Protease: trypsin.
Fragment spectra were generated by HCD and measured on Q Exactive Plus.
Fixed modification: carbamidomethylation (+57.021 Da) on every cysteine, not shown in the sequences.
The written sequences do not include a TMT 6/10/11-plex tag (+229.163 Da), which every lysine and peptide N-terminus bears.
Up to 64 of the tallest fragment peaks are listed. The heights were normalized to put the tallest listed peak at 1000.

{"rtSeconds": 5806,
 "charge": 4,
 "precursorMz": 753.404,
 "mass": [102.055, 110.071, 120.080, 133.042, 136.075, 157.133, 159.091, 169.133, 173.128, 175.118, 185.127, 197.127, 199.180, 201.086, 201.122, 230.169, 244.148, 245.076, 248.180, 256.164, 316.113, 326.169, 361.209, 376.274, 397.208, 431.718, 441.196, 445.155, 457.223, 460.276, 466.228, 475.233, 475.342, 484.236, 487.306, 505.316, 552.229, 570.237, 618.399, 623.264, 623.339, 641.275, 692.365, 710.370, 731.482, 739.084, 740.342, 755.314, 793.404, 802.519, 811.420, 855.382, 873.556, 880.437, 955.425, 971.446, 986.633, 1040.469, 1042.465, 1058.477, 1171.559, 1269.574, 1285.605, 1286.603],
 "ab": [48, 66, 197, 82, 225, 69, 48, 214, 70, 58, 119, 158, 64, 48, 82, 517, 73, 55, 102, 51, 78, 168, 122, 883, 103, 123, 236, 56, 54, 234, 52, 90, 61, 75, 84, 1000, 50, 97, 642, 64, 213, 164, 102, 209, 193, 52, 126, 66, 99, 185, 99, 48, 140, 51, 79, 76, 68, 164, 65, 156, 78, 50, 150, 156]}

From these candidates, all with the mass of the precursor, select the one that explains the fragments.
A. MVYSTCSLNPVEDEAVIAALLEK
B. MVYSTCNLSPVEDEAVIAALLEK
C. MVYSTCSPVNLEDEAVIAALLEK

(A)
Matching b and y ions: 16 for A, 14 for B and 14 for C.

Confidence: 90%
Ion assignments:
mz,ion
505.316,y2+
376.274,y1+
618.399,y3+
230.169,intact tag
441.196,int. PVED
460.276,b2+
136.075,Y immonium
169.133,int. PV-CO
623.339,b3+
710.370,b4+
731.482,y4+
802.519,y5+
326.169,int. PVE
641.275,int. PVEDEA
1040.469,b7-H2O+
197.127,int. PV
1058.477,b7+
1286.603,b9+ isotope
1285.605,b9+
873.556,y6+
361.209,b1+
185.127,int. IA
692.365,b4-H2O+
811.420,b5+
793.404,b5-H2O+
570.237,int. PVEDE
487.306,y2-H2O+
133.042,C(cam) immonium
201.122,int. SL
316.113,int. DEA
1171.559,b8+
971.446,b6+
173.128,int. SL-CO
157.133,int. IA-CO
986.633,y7+
445.155,int. EDEA
245.076,int. ED
256.164,int. IAA
102.055,E immonium
201.086,int. EA